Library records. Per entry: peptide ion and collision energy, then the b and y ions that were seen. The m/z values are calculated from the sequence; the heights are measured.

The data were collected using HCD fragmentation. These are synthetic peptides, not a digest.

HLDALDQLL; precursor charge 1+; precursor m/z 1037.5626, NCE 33
> 132.102; 3% "y1"
> 251.150; 100% "b2"
> 366.177; 68% "b3"
> 437.214; 98% "b4"
> 550.298; 54% "b5"
> 665.325; 99% "b6"
> 793.384; 74% "b7"
> 906.468; 40% "b8"

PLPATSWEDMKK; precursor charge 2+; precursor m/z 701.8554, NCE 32
> 147.113; 12% "y1"
> 211.144; 32% "b2"
> 275.208; 5% "y2"
> 308.197; 2% "b3"
> 379.234; 2% "b4"
> 406.248; 7% "y3"
> 462.218; 1% "y7(2+)"
> 512.742; 3% "y8(2+)"
> 521.275; 7% "y4"
> 548.261; 3% "y9(2+)"
> 596.787; 100% "y10(2+)"
> 650.318; 6% "y5"
> 653.329; 6% "y11(2+)"
> 836.397; 9% "y6"
> 923.429; 15% "y7"
> 1024.477; 26% "y8"
> 1095.514; 16% "y9"
> 1192.567; 70% "y10"

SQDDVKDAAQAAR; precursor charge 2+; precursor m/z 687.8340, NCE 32
> 175.119; 19% "y1"
> 216.098; 59% "b2"
> 246.156; 5% "y2"
> 317.193; 14% "y3"
> 331.125; 16% "b3"
> 415.728; 14% "y8(2+)"
> 445.252; 11% "y4"
> 446.152; 46% "b4"
> 465.262; 16% "y9(2+)"
> 516.289; 19% "y5"
> 522.775; 19% "y10(2+)"
> 545.220; 14% "b5"
> 580.289; 35% "y11(2+)"
> 587.326; 54% "y6"
> 644.318; 8% "y12(2+)"
> 702.353; 95% "y7"
> 788.342; 11% "b7"
> 830.448; 100% "y8"
> 859.379; 5% "b8"
> 929.516; 35% "y9"
> 1044.543; 19% "y10"
> 1159.570; 46% "y11"

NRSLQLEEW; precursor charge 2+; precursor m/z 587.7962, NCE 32
> 205.097; 60% "y1"
> 271.151; 5% "b2"
> 300.167; 7% "b5(2+)"
> 334.140; 7% "y2"
> 356.709; 4% "b6(2+)"
> 358.183; 3% "b3"
> 421.230; 2% "b7(2+)"
> 471.267; 15% "b4"
> 599.326; 66% "b5"
> 712.410; 45% "b6"
> 841.453; 100% "b7"
> 970.495; 89% "b8"

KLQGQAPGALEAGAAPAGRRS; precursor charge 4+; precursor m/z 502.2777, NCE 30
> 242.186; 1% "b2"
> 278.166; 3% "b5(2+)"
> 281.491; 2% "y9(3+)"
> 305.170; 2% "y10(3+)"
> 313.685; 4% "b6(2+)"
> 322.185; 5% "y6(2+)"
> 357.704; 7% "y7(2+)"
> 362.211; 1% "b7(2+)"
> 370.245; 3% "b3"
> 385.879; 3% "y12(3+)"
> 390.722; 5% "b8(2+)"
> 393.222; 6% "y8(2+)"
> 421.733; 64% "y9(2+)"
> 426.240; 9% "b9(2+)"
> 427.266; 2% "b4"
> 457.252; 100% "y10(2+)"
> 460.916; 61% "y15(3+)"
> 482.782; 3% "b10(2+)"
> 484.595; 3% "y16(3+)"
> 521.773; 80% "y11(2+)"
> 547.304; 2% "b11(2+)"
> 555.325; 8% "b5"
> 578.315; 23% "y12(2+)"
> 613.834; 7% "y13(2+)"
> 626.362; 18% "b6"
> 642.344; 19% "y14(2+)"
> 643.363; 4% "y6"
> 690.871; 19% "y15(2+)"
> 726.389; 1% "y16(2+)"
> 780.436; 7% "b8"
> 851.473; 15% "b9"
> 964.557; 4% "b10"

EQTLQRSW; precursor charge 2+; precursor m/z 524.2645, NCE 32
> 205.097; 12% "y1"
> 258.108; 13% "b2"
> 292.129; 9% "y2"
> 345.190; 2% "y5(2+)"
> 359.156; 3% "b3"
> 448.230; 37% "y3"
> 576.289; 96% "y4"
> 689.373; 48% "y5"
> 756.400; 3% "b6"
> 790.421; 100% "y6"
> 843.432; 3% "b7"
> 918.479; 2% "y7"